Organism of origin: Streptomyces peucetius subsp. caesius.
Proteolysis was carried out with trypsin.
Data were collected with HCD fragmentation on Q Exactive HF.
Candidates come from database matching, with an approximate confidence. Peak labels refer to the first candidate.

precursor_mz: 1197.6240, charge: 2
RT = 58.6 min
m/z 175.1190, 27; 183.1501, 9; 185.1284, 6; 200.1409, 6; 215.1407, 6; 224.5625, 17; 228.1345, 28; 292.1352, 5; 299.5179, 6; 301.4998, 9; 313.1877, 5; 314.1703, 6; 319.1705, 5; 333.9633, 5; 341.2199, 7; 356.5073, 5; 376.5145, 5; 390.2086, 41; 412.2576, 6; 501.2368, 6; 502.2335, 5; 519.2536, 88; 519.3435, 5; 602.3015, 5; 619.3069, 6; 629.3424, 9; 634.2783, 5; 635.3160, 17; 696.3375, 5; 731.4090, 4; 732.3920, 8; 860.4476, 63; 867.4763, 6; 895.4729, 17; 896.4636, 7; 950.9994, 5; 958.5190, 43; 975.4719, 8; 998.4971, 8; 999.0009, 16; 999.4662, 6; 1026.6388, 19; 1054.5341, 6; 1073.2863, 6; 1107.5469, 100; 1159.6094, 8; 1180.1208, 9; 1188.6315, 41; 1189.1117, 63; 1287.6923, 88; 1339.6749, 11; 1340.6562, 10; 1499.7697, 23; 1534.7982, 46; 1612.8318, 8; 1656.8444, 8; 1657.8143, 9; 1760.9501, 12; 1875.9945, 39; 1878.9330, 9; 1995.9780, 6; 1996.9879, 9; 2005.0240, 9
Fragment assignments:
* 175.1190 = y1
* 319.1705 = y3
* 390.2086 = y4
* 519.2536 = y5
* 634.2783 = y6
* 860.4476 = y8
* 975.4719 = y9
* 1159.6094 = y11
* 1287.6923 = y12
* 1499.7697 = y14
* 1612.8318 = y15
* 958.5190 = y17++
* 635.3160 = b5
* 895.4729 = b7
* 1107.5469 = b9
* 1534.7982 = b13
* 1760.9501 = b15
* 1875.9945 = b16
* 2005.0240 = b17
* 501.2368 = y5-H2O
* 502.2335 = y5-NH3
* 867.4763 = a7
* 1188.6315 = p-H2O++
* 1189.1117 = p-NH3++
* 185.1284 = internal-AI
* 200.1409 = internal-KA
Shortlist:
1. YISDRFLPDKAIDLIDEAGSR (very high, 99%)
Modified residues: none
Calculated monoisotopic mass: 2393.2227 Da
Error: +4.5 ppm
Matched intensity: 72%
Cleavages seen: 13 of 20
From protein: ATP-dependent Clp protease ATP-binding subunit (OGH68_20580, A0ABY6ICN5)
Protein's organism: Streptomyces peucetius